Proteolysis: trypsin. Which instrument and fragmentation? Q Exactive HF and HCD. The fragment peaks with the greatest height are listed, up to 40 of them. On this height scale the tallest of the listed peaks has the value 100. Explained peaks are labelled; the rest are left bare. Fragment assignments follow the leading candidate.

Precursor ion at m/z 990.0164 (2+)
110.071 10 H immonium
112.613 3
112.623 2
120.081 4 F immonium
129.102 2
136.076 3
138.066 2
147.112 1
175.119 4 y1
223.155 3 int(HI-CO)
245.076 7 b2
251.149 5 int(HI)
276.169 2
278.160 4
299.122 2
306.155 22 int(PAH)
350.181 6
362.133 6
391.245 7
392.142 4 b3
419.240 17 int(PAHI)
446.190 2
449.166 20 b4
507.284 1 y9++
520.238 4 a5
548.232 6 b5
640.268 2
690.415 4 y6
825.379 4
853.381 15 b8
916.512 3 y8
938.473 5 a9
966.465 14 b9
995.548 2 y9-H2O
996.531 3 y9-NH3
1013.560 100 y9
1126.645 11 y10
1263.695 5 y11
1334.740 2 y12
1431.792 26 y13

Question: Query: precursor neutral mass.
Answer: In daltons, 1978.018, from (m/z − 1.00728) × 2.

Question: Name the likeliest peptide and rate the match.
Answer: DEFGVPAHIPPELSTTIR (0.99)

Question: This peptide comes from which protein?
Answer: Uncharacterized protein (PCOR1329_LOCUS73624, A0ABN9X5G5, Prorocentrum cordatum), residues 103 to 120.

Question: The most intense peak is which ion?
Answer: What appears at m/z 1013.560 is y9, namely the last 9 residues (PPELSTTIR), charge 1+.

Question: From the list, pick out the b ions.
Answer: b2, b3, b4, b5, b8 and b9.